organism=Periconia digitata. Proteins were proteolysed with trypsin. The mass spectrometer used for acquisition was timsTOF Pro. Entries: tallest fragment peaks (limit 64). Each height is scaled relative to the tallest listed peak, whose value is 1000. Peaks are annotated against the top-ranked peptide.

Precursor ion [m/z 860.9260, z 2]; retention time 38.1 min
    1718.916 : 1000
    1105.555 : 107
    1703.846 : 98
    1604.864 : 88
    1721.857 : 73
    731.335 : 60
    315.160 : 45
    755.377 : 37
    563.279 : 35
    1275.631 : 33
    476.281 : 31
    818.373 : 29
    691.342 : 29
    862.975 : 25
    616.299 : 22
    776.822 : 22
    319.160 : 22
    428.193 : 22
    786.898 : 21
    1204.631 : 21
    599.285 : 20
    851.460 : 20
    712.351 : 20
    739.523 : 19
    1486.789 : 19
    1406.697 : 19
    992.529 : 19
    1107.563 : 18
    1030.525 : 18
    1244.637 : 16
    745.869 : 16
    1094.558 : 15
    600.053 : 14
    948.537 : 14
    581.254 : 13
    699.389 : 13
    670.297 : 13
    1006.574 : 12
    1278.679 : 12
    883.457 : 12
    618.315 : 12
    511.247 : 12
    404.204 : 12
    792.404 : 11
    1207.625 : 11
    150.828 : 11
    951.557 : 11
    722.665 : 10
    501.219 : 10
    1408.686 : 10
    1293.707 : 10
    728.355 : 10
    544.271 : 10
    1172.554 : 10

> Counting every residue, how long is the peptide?
Residues: 16.

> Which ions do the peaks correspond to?
1105.555,y10
731.335,b7
315.160,b3
563.279,y5
818.373,b8
691.342,y6
319.160,y3
428.193,b4-H2O
1204.631,y11
599.285,b6-NH3
1406.697,y13
1030.525,b10
745.869,y14-NH3++
544.271,y10-H2O++

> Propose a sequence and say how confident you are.
VNTMAVDSLVQLMGDK [confident]